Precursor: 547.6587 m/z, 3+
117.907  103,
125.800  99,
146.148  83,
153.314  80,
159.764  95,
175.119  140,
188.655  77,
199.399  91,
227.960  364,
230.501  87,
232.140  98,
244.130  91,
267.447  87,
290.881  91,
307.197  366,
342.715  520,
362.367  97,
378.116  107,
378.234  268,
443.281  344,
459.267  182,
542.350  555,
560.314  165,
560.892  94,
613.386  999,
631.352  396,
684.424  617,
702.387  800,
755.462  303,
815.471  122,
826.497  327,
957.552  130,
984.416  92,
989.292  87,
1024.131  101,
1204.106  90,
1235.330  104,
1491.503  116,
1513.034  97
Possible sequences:
1) (+229.16)-AAAVAAAAIAATVQGR (confidence 99%)
Modifications: a TMT 6/10/11-plex tag on the N-terminus | Molecular formula: C68[13C]4H126N21[15N]O21 | Monoisotopic mass: 1639.9572 Da | Precursor error: -1.8 ppm | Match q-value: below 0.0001 | Source protein: RE74585p (Dmel\CG9775, Q9VN39) | Position in protein: 318-333 | Species: Drosophila melanogaster | Order not fixed by the main ion series: A1-A3, V13-Q14
Ions assigned: 613.386 [b5]; 702.387 [y7]; 684.424 [b6]; 542.350 [b4]; 631.352 [y6]; 443.281 [b3]; 826.497 [b8]; 755.462 [b7]; 459.267 [y4]; 560.314 [y5]; 175.119 [y1]; 957.552 [y10]; 815.471 [y8]; 232.140 [y2]; 244.130 [int AAT]

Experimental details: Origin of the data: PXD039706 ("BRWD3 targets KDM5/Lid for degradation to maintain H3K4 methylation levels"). Sample organism: Drosophila melanogaster. The sample: material: embryos; time: 18-24 h after egg laying; extract: anti-HA immunoprecipitation; mixed conditions: BRWD3-HA IP and Oregon-R control IP, 3 replicates each. The digest was prepared with trypsin. Peptides were fragmented with HCD and the spectra were recorded on Orbitrap Fusion.